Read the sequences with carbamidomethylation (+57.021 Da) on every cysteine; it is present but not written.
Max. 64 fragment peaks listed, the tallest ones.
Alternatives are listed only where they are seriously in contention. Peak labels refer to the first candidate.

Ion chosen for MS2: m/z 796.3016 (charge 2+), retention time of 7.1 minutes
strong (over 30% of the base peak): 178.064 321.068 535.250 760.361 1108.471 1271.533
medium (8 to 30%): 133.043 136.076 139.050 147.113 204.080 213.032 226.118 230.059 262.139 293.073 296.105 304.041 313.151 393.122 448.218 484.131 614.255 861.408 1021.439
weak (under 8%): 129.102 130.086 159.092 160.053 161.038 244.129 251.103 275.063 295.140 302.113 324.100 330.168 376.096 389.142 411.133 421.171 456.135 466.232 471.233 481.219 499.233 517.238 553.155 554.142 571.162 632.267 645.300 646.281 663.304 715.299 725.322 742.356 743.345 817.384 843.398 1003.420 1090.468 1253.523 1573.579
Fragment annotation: 147.113 -> y1 +K, 262.139 -> y2 +D, 448.218 -> y3 +W, 535.250 -> y4 +S, 663.304 -> y5 +Q, 760.361 -> y6 +P, 861.408 -> y7 +T, 1021.439 -> y8 +C, 1108.471 -> y9 +S, 1271.533 -> y10 +Y, 321.068 -> b2 +CC, 484.131 -> b3 +Y, 571.162 -> b4 +S, 129.102 -> y1-18, 130.086 -> y1-17, 244.129 -> y2-18, 517.238 -> y4-18, 645.300 -> y5-18, 646.281 -> y5-17, 742.356 -> y6-18, 843.398 -> y7-18, 1003.420 -> y8-18, 1090.468 -> y9-18, 1253.523 -> y10-18, 553.155 -> b4-18, 133.043 -> a1, 293.073 -> a2, 456.135 -> a3, 226.118 -> internal PQ, 251.103 -> internal YS, 295.140 -> internal PQS-18, 296.105 -> internal CY-28, 302.113 -> internal WD, 313.151 -> internal PQS, 324.100 -> internal CY, 389.142 -> internal SWD, 393.122 -> internal CYS-18, 411.133 -> internal CYS, 499.233 -> internal PQSW, 614.255 -> internal PQSWD, 136.076 -> immonium Y, 159.092 -> immonium W
Proposed sequence: CCYSCTPQSWDK, high, 99%
Modified residues: only the fixed ones
Monoisotopic mass: 1590.5901 Da
Precursor error: -0.9 ppm
Share of listed intensity explained: 76%
Residues the ladder does not order: none

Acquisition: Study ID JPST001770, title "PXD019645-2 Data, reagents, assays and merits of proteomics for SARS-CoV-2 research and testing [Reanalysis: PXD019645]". Digestion: trypsin. Instrument: Orbitrap Fusion Lumos.